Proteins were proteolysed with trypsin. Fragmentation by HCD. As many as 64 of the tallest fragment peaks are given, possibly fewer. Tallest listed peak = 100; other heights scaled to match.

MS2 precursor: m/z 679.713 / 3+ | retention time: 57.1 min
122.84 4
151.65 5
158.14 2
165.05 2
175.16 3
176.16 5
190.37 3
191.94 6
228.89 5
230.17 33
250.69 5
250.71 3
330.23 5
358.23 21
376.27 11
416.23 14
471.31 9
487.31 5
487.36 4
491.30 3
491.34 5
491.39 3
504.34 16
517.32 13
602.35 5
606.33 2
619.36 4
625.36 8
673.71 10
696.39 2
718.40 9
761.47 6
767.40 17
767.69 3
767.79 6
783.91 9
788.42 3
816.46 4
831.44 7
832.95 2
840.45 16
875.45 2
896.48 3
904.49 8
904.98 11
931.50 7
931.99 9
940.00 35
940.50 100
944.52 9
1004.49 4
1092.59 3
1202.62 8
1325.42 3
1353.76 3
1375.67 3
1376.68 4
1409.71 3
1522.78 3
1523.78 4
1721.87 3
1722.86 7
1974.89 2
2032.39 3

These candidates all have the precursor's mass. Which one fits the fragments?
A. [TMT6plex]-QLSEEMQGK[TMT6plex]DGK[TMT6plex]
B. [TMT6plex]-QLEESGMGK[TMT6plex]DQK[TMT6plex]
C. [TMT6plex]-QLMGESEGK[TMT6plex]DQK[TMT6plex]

C, namely [TMT6plex]-QLMGESEGK[TMT6plex]DQK[TMT6plex]. b and y ion matches: 6 for A, 11 for B and 16 for C.

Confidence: firm, 99%
Assigned peaks: 230.17 = cleaved tag | 330.23 = a1 | 358.23 = b1 | 376.27 = y1 | 471.31 = b2 | 487.31 = y2-NH3 | 504.34 = y2 | 517.32 = y5²⁺ | 602.35 = b3 | 619.36 = y3 | 625.36 = y7²⁺ | 673.71 = parent-H2O³⁺ | 718.40 = y9²⁺ | 767.40 = b10²⁺ | 783.91 = y10²⁺ | 788.42 = b5 | 831.44 = b11²⁺ | 840.45 = y11²⁺ | 875.45 = b6 | 1004.49 = b7